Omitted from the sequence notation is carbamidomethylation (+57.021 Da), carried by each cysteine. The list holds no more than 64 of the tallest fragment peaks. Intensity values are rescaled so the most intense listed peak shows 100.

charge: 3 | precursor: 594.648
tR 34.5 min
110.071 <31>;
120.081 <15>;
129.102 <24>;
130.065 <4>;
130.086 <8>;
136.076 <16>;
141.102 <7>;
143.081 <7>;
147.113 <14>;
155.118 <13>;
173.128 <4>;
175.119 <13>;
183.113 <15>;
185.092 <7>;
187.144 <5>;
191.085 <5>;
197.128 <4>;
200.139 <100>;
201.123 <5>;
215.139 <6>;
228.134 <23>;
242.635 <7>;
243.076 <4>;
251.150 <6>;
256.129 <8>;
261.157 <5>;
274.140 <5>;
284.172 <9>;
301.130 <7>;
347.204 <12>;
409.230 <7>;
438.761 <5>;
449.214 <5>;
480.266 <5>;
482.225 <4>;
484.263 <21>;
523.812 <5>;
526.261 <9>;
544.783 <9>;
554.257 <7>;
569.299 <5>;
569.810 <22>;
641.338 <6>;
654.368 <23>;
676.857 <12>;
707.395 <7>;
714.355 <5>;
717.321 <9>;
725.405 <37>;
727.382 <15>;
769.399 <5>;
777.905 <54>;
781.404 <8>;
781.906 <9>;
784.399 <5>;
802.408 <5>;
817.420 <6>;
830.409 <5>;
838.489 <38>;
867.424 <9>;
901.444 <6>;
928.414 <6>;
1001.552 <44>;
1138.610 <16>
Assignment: NITTAE[+14.0157]HYLAGIHATR
Conf.: probable, 90%
Not ruled out: -
Modifications: methylation on E6; Elemental formula: C78H124N24O24; Cleavages seen: 12 of 15; Residues whose order the peaks leave open: N1-I2, G11-I12, A14-T15
Annotation: imm H (110.07), imm Y (136.08), y1 (175.12), int. IT-28 (187.14), int. IT-18 (197.13), a2 (200.14), int. IT (215.14), b2 (228.13), y4^2+ (242.64), int. IH (251.15), int. TTA-18 (256.13), int. TTA (274.14), int. HY (301.13), y3 (347.20), y4 (484.26), y10^2+ (569.81), y11^2+ (641.34), y6 (654.37), y12^2+ (676.86), y7-18 (707.40), y7 (725.41), y13^2+ (727.38), y14^2+ (777.91), y8 (838.49), y9 (1001.55), y10 (1138.61)

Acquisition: Material from Prevotella intermedia ATCC 25611 = DSM 20706 was analysed. Sample conditions: strain: ATCC 25611; medium: brain-heart infusion and tryptic soy broth with hemin, vitamin K and cysteine; time: 24 h growth. The protease used was trypsin. For these measurements the instrument was Orbitrap Fusion Lumos.